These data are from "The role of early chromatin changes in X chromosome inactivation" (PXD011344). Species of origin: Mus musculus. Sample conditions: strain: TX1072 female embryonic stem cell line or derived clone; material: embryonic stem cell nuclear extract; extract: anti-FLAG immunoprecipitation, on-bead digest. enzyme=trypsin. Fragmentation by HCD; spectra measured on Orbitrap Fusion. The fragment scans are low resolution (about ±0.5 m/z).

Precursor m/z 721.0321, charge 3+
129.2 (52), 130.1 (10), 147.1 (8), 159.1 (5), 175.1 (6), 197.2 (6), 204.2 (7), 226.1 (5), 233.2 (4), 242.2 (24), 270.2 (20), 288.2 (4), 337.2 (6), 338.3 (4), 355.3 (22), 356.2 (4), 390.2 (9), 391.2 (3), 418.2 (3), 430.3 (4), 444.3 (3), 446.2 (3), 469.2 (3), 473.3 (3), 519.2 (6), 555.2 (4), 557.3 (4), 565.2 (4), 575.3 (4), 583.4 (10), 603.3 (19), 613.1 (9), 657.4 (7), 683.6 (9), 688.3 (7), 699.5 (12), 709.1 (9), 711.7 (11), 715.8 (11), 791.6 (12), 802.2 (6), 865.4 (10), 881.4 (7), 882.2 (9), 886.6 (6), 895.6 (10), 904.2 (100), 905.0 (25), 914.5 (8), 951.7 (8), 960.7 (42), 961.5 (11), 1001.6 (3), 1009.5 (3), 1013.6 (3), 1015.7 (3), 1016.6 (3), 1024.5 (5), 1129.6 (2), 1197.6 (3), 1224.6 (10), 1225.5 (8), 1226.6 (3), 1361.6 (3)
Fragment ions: [(147.1, "y1 +K"), (204.2, "y2 +G"), (390.2, "y3 +W"), (519.2, "y4 +E"), (1013.6, "y8"), (1224.6, "y10 +PN"), (613.1, "y10++"), (1361.6, "y11 +H"), (791.6, "y13++ +GY"), (904.2, "y15++ +PQ"), (603.3, "y15+++"), (960.7, "y16++ +L"), (1024.5, "y17++ +K"), (242.2, "b2 +IK"), (355.3, "b3 +L"), (469.2, "b8++"), (886.6, "b15++"), (129.2, "y1-H2O"), (555.2, "y9-H2O++"), (1015.7, "y17-H2O++"), (337.2, "b3-H2O"), (159.1, "immonium W"), (356.2, "b3 iso1"), (391.2, "y3 iso1"), (1225.5, "y10 iso1")]
Match: IKLPQGYHPNHVEEEWGK
Posterior probability: 99%
Mods: none
Chemical formula: C99H145N27O28
Calculated mass: 2160.0752 Da
Intensity explained: 57%
Bond coverage: 11 of 17
From protein: Microtubule-actin cross-linking factor 1, isoforms 1/2/3/4 (Macf1, Q9QXZ0)
Taxon: Mus musculus
Order taken from the database: P4-Q5, G6-Y7, P9-N10, H11-E14